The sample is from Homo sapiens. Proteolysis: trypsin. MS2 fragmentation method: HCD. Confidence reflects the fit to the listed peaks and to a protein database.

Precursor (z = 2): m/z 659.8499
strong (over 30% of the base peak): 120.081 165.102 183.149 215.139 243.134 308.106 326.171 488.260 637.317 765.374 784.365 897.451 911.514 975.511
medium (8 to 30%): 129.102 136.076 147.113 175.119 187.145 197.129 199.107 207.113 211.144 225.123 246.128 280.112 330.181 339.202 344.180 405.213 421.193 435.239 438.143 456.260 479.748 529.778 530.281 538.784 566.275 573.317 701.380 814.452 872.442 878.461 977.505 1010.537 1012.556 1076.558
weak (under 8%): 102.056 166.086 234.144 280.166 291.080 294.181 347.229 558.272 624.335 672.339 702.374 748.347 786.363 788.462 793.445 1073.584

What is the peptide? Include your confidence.
ELTPLQAMM[Oxidation]LR
Probability: 95%

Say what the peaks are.
175.12: y1 | 435.24: y3 | 566.28: y4 | 637.32: y5 | 765.37: y6 | 878.46: y7 | 975.51: y8 | 488.26: y8++ | 1076.56: y9 | 538.78: y9++ | 243.13: b2 | 344.18: b3 | 573.32: y5-CH4SO | 701.38: y6-CH4SO | 748.35: y6-NH3 | 911.51: y8-CH4SO | 456.26: y8-CH4SO++ | 479.75: y8-NH3++ | 1012.56: y9-CH4SO | 529.78: y9-H2O++ | 225.12: b2-H2O | 326.17: b3-H2O | 102.06: a1 | 215.14: a2 | 183.15: internal-PL-CO | 199.11: internal-TP | 211.14: internal-PL | 339.20: internal-PLQ | 530.28: y9-H2O++ iso1

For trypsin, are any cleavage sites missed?
Zero.